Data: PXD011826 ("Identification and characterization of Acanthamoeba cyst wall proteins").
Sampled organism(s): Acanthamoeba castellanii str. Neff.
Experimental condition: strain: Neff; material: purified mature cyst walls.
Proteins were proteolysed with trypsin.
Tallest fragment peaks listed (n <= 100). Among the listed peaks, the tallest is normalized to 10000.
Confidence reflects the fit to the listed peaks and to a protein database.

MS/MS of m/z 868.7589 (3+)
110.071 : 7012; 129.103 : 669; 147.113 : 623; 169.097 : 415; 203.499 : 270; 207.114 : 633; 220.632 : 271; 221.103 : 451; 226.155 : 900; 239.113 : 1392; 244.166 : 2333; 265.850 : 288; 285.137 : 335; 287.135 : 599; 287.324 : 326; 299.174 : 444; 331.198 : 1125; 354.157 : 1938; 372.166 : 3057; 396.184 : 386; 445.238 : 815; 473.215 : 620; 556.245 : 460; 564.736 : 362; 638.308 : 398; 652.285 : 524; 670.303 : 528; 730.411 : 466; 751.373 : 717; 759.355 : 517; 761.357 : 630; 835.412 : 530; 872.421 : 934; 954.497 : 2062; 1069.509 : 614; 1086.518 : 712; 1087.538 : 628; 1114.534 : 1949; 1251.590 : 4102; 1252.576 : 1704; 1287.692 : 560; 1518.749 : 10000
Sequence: SFHTTNALVDPAVHC[Carbamidomethyl]SHTAINSPK
Confidence: very high
Modifications: carbamidomethylation on C15 | Formula: C112H174N34O36S | Precursor mass error: -0.1 ppm | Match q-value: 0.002 | Precursor neutral mass: 2603.255 Da
Identified fragments: 110.071 -> H immonium | 129.103 -> y1-H2O | 147.113 -> y1 | 169.097 -> int PA | 207.114 -> a2 | 221.103 -> int HT-H2O | 226.155 -> y2-H2O | 239.113 -> int HT | 244.166 -> y2 | 285.137 -> int FH | 287.135 -> int TNA | 299.174 -> int NAL | 331.198 -> y3 | 354.157 -> b3-H2O | 372.166 -> b3 | 445.238 -> y4 | 473.215 -> b4 | 556.245 -> b5-H2O | 652.285 -> int PAVHC[Carbamidomethyl]S | 670.303 -> b6-H2O | 730.411 -> y7 | 751.373 -> y14-NH3(2+) | 759.355 -> b7 | 872.421 -> b8 | 954.497 -> y9 | 1069.509 -> b10-NH3 | 1086.518 -> b10 | 1114.534 -> y10 | 1251.590 -> y11 | 1518.749 -> y14